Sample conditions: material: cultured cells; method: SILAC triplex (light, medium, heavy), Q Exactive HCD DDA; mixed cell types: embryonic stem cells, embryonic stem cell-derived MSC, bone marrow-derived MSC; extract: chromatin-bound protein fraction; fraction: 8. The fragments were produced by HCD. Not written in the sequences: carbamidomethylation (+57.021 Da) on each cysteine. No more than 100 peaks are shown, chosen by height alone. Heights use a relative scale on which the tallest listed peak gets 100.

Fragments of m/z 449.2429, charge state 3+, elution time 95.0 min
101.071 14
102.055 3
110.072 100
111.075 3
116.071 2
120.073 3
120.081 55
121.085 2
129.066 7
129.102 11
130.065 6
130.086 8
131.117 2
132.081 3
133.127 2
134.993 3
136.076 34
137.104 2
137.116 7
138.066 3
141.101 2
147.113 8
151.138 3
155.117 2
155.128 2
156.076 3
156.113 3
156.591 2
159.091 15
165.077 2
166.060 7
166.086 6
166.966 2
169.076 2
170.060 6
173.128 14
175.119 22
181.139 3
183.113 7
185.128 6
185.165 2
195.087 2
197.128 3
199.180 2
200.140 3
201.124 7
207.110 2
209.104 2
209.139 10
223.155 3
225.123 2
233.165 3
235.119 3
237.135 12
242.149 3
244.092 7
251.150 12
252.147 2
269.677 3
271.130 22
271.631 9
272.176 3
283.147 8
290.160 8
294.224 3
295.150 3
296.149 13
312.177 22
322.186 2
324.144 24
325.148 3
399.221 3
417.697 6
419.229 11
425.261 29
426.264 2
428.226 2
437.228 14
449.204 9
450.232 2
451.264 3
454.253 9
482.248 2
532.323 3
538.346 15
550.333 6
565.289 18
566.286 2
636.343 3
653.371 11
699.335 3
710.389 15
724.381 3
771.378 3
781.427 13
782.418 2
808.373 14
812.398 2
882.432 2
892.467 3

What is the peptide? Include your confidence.
HWLQAGDILHR (firm, 99%)

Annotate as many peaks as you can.
imm(Q) at 101.071; imm(H) at 110.072; imm(H) 13C at 111.075; int AG at 129.066; y2 2+ at 156.591; imm(W) at 159.091; y1 at 175.119; int LH-CO at 223.155; int LQ at 242.149; int AGD at 244.092; int LH at 251.150; y4 2+ at 269.677; b4 2+ at 283.147; y2-NH3 at 295.150; a2 at 296.149; y2 at 312.177; b2 at 324.144; b2 13C at 325.148; int GDIL at 399.221; y3 at 425.261; y3 13C at 426.264; int WLQ at 428.226; b3 at 437.228; y4 at 538.346; b4 at 565.289; y5-NH3 at 636.343; y5 at 653.371; y6 at 710.389; y7 at 781.427; b7 at 808.373; y8-NH3 at 892.467

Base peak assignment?
The peak at m/z 110.072 is the ion imm(H), which here means the immonium ion of histidine.

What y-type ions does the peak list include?
y1, y2, y3, y4, y5, y6 and y7.

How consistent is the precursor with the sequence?
Referenced to the computed m/z of 449.2423, the error is +1.3 ppm.

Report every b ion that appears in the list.
b2, b3, b4 and b7.